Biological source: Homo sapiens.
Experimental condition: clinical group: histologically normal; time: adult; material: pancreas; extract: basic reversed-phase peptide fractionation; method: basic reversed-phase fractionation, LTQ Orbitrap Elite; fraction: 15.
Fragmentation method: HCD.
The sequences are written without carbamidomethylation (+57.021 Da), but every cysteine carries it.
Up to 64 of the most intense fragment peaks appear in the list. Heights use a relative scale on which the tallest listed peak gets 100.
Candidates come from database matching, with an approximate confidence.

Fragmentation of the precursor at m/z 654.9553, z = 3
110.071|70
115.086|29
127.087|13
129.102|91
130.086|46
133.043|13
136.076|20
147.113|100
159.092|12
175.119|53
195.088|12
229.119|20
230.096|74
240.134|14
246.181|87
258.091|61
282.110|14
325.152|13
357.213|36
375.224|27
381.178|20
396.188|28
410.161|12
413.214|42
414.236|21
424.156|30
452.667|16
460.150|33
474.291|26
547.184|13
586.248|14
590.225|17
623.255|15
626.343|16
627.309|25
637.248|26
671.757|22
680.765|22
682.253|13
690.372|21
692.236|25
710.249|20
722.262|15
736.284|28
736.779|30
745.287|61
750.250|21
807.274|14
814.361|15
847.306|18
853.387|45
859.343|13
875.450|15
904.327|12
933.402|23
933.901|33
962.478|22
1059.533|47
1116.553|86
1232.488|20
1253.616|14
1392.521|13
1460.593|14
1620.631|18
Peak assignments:
147.11 y1
246.18 y2
375.22 y3
474.29 y4
690.37 y6
875.45 y8
962.48 y9
1059.53 y10
1116.55 y11
1253.62 y12
627.31 y12++
853.39 y16++
933.40 y17++
258.09 b2
460.15 b4
547.18 b5
710.25 b6
847.31 b7
424.16 b7++
904.33 b8
452.67 b8++
637.25 b12++
680.77 b13++
745.29 b14++
859.34 b16++
129.10 y1-H2O
130.09 y1-NH3
357.21 y3-H2O
692.24 b6-H2O
671.76 b13-H2O++
736.28 b14-H2O++
736.78 b14-NH3++
230.10 a2
682.25 a6
195.09 internal HG
229.12 internal EV
586.25 internal PSANSE
110.07 imm H
133.04 imm C(cam)
136.08 imm Y
933.90 y17++ isotope
Interpretation: PCSDSYHGPSANSEVEVK, 99%
Modifications: only the fixed ones
Calculated mass: 1961.8425 Da
Precursor mass error: +0.8 ppm
Backbone bonds with an ion: 15 of 17
Taxon: Homo sapiens
Order not fixed by the main ion series: S3-D4, A11-N12